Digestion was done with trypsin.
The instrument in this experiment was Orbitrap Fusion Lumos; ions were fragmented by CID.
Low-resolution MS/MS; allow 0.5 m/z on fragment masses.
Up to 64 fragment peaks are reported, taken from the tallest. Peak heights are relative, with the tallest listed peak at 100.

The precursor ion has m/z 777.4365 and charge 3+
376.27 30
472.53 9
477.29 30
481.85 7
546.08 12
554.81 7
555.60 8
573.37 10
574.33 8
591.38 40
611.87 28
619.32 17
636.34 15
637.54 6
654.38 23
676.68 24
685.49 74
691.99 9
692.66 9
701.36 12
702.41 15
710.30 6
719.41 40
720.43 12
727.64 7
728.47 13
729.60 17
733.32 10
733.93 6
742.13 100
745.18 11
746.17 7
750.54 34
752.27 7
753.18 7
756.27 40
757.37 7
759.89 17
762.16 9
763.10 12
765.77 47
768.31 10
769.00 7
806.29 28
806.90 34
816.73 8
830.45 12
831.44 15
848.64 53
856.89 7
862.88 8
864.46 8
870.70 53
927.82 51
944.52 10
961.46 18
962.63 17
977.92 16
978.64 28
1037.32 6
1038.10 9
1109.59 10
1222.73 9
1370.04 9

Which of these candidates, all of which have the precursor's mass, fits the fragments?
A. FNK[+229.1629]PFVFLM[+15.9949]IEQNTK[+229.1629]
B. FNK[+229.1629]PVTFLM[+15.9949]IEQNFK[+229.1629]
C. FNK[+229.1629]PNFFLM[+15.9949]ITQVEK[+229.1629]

Result: A, FNK[+229.1629]PFVFLM[+15.9949]IEQNTK[+229.1629].

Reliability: 0.99
Labelled peaks: 376.27 y1 +K[+229.1629]; 477.29 y2 +T; 591.38 y3 +N; 719.41 y4 +Q; 848.64 y5 +E; 961.46 y6 +I; 554.81 y7++ +M[+15.9949]; 728.47 y14+++; 619.32 b3 +FNK[+229.1629]; 1109.59 b7; 555.60 b7++; 1222.73 b8 +L; 685.49 b9++ +M[+15.9949]; 742.13 b10++ +I; 806.90 b11++ +E; 870.70 b12++ +Q; 927.82 b13++ +N; 977.92 b14++ +T; 573.37 y3-H2O; 701.36 y4-H2O; 702.41 y4-NH3; 830.45 y5-H2O; 831.44 y5-NH3; 944.52 b6-H2O or y6-NH3; 720.43 y4 iso1